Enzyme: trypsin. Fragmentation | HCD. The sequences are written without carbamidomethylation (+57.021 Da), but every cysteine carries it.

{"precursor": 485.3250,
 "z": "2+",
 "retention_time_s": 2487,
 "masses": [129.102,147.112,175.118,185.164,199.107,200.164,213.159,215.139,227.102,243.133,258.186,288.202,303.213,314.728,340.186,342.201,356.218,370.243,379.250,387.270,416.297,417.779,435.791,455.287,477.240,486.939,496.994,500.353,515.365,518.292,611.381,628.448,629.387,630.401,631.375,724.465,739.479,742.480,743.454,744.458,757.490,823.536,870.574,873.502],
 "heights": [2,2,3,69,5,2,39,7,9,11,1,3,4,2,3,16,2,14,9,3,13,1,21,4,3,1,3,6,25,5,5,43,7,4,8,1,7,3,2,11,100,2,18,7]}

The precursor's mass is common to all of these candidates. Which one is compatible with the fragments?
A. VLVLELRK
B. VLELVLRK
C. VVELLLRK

Result: B, VLELVLRK. Totals of matched b and y ions: 9 for A, 15 for B and 6 for C.

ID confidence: 99%
Matched peaks: y1 at 147.112, y2 at 303.213, y3 at 416.297, y4 at 515.365, y4++ at 258.186, y5 at 628.448, y5++ at 314.728, y6 at 757.490, y6++ at 379.250, y7 at 870.574, y7++ at 435.791, b2 at 213.159, b3 at 342.201, b4 at 455.287, b7 at 823.536, y1-H2O at 129.102, y6-H2O at 739.479, y6-H2O++ at 370.243, a2 at 185.164, internal LE-CO at 215.139, internal LE at 243.133, internal LEL at 356.218